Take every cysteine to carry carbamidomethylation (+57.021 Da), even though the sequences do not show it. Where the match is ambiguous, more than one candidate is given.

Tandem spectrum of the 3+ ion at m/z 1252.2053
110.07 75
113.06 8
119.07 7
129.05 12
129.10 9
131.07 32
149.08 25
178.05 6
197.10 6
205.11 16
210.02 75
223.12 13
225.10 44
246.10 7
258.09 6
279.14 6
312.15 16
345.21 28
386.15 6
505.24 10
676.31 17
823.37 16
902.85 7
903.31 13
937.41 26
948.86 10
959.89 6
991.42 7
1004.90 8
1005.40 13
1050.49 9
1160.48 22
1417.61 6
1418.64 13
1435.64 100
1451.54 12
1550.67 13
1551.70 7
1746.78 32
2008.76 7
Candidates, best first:
1) HSCTCQEGYRGDGQVCLPVDPCQINFGNCPTK | 0.90
Modified residues: only the fixed ones; Chemical formula: C153H236N48O53S5; Calculated mass: 3753.5851 Da; Intensity explained: 65%; Backbone bonds with an ion: 12 of 31; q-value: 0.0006; Residues the ladder does not order: H1-S2, C3-E7, G8-D12, G13-L17, P18-V19, P21-Q23, G27-N28, P30-K32
Fragment matches: 345.21: y3+ +PTK | 505.24: y4+ +C | 676.31: y6+ +GN | 823.37: y7+ +F | 937.41: y8+ +N | 1050.49: y9+ +I | 1435.64: y12+ +PCQ | 1550.67: y13+ +D | 1746.78: y15+ +PV | 225.10: b2+ +HS | 903.31: b7+ | 1451.54: b12+ | 1004.90: b17++ | 1160.48: b20++ +PVD | 129.10: y1-H2O+ | 1417.61: y12-H2O+ | 197.10: a2+ | 258.09: internal PC | 312.15: internal PVD | 386.15: internal PCQ | 110.07: immonium H | 1005.40: b17++ isotope

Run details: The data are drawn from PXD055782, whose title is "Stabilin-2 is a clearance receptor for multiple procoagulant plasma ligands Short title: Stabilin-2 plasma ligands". The sample was obtained from Homo sapiens. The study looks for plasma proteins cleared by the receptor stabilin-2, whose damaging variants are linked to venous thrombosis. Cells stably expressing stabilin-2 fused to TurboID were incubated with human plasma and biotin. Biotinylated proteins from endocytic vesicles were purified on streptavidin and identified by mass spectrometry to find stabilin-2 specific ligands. Digest: trypsin. Precursors were fragmented using HCD; instrument: Q Exactive.